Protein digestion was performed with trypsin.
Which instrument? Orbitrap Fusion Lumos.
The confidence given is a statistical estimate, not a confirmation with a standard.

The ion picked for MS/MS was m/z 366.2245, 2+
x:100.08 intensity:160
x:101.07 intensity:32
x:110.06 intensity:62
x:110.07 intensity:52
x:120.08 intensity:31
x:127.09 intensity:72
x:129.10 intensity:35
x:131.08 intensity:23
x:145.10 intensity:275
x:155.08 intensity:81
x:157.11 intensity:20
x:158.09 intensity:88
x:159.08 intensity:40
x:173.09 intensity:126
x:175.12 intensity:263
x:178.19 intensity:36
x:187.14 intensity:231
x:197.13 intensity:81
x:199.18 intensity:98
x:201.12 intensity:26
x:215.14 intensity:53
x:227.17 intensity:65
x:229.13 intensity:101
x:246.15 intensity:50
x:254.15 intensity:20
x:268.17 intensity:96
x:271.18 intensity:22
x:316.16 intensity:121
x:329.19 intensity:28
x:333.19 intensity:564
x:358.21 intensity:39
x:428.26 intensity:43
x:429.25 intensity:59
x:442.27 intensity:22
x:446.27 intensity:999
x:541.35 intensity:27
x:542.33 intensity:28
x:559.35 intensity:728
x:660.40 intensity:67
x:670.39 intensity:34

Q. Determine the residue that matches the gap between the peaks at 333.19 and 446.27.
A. Peak-to-peak difference 113.08; matches leucine or isoleucine (L/I), residue mass 113.08.

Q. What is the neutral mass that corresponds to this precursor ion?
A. Take the m/z, subtract 1.00728, multiply what remains by 2, and you get 730.434 Da.

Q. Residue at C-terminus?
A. The residue is arginine (R).

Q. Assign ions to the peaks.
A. 175.12 (y1) | 246.15 (y2) | 333.19 (y3) | 446.27 (y4) | 559.35 (y5) | 660.40 (y6) | 173.09 (b2) | 157.11 (y1-H2O) | 158.09 (y1-NH3) | 229.13 (y2-NH3) | 316.16 (y3-NH3) | 428.26 (y4-H2O) | 429.25 (y4-NH3) | 541.35 (y5-H2O) | 542.33 (y5-NH3) | 271.18 (y5-H2O++) | 155.08 (b2-H2O) | 268.17 (b3-H2O) | 145.10 (a2) | 131.08 (int(SA-CO)) | 159.08 (int(SA)) | 187.14 (int(TL-CO)) | 197.13 (int(TL-H2O)) | 199.18 (int(LL-CO)) | 201.12 (int(LS)) | 215.14 (int(TL)) | 227.17 (int(LL))

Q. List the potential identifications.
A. ATLLSAR
Est. probability: 99%
Competing matches: -

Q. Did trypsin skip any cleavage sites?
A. Count: 0.

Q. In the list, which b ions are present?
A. b2.